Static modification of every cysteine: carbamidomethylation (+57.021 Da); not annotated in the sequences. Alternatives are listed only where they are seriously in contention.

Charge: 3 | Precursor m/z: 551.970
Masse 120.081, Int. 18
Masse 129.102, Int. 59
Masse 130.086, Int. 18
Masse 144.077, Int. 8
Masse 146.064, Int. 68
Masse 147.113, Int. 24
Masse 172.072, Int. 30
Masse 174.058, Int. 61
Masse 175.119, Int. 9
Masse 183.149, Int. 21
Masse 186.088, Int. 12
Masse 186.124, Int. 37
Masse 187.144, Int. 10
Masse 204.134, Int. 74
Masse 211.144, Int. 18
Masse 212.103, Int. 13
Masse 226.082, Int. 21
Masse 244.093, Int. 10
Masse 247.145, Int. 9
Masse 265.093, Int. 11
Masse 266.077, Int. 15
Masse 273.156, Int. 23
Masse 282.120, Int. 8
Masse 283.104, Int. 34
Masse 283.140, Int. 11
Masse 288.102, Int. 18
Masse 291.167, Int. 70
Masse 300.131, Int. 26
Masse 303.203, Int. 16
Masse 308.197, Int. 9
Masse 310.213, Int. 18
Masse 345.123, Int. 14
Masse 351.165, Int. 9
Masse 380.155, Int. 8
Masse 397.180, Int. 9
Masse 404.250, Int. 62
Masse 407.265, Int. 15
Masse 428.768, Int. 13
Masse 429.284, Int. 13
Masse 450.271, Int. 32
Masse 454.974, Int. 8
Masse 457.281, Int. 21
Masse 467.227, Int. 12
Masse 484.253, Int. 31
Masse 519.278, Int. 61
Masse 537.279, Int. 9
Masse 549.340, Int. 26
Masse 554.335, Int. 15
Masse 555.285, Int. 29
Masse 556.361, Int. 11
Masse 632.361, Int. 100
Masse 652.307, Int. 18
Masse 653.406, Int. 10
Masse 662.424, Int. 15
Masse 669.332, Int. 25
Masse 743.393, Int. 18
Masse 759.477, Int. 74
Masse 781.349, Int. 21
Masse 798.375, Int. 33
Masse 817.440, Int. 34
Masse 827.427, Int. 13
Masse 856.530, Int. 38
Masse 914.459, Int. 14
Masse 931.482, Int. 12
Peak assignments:
147.113	y1 +K
204.134	y2 +G
303.203	y3 +V
450.271	y4 +F
549.340	y5 +V
662.424	y6 +L
759.477	y7 +P
856.530	y8 +P
428.768	y8++
186.124	b2 +KG
273.156	b3 +S
484.253	b5 +PN
555.285	b6 +A
669.332	b7 +N
798.375	b8 +E
129.102	y1-H2O
130.086	y1-NH3
467.227	b5-NH3
537.279	b6-H2O
652.307	b7-NH3
781.349	b8-NH3
283.140	internal PNA
300.131	internal NAN
308.197	internal PPL
310.213	internal PLV
397.180	internal PNAN
407.265	internal PPLV
457.281	internal PLVF
554.335	internal PPLVF
653.406	internal PPLVFV
120.081	immonium F
Sequence: KGSPNANEPPLVFVGK (very strong)
Modified residues: none | Elemental formula: C75H120N20O22 | Matched intensity: 49% | Bond coverage: 13 of 15 | From protein: Cytosol aminopeptidase (LAP3, P28838) | Species: Homo sapiens | Observed mass: 1652.888 Da | Residues the ladder does not order: K1-G2, P4-N5

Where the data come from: The sample comes from Homo sapiens. The technique used to fragment the peptides was HCD.